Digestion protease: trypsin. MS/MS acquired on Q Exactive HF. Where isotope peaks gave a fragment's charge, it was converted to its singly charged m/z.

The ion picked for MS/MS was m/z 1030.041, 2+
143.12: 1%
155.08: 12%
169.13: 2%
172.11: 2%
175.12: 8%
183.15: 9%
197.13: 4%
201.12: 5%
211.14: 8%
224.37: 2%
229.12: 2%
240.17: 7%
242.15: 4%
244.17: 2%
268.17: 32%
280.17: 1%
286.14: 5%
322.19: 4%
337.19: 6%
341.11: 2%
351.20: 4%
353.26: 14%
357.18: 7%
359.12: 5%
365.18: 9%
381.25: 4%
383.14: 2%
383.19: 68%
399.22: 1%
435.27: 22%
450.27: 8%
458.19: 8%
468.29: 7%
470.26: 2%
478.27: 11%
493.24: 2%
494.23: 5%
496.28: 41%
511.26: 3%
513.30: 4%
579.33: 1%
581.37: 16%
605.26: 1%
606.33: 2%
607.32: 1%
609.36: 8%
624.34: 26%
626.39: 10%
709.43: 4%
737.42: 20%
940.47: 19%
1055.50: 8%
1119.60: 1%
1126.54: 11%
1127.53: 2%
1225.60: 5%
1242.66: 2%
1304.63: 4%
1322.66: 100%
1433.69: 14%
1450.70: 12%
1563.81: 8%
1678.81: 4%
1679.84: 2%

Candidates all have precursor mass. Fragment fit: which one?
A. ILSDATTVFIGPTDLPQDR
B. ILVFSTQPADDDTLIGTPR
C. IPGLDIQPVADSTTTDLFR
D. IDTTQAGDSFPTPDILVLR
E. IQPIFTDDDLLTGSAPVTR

It is C, IPGLDIQPVADSTTTDLFR.

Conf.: secure
Peak assignments: 155.08 -> int(PG); 169.13 -> int(PV-CO); 175.12 -> y1; 183.15 -> a2; 197.13 -> int(PV); 201.12 -> int(LD-CO); 211.14 -> b2; 229.12 -> int(LD); 240.17 -> a3; 242.15 -> int(IQ); 268.17 -> b3; 286.14 -> int(GLD); 322.19 -> y2; 353.26 -> a4; 357.18 -> int(DIQ); 381.25 -> b4; 383.19 -> int(PGLD); 399.22 -> int(GLDI); 435.27 -> y3; 468.29 -> a5; 470.26 -> int(LDIQ); 478.27 -> b5-H2O; 496.28 -> b5; 581.37 -> a6; 609.36 -> b6; 624.34 -> int(PGLDIQ); 709.43 -> a7; 737.42 -> b7; 940.47 -> y8; 1055.50 -> y9; 1119.60 -> b11; 1126.54 -> y10; 1225.60 -> y11; 1304.63 -> y12-H2O; 1322.66 -> y12; 1433.69 -> y13-NH3; 1450.70 -> y13; 1563.81 -> y14; 1678.81 -> y15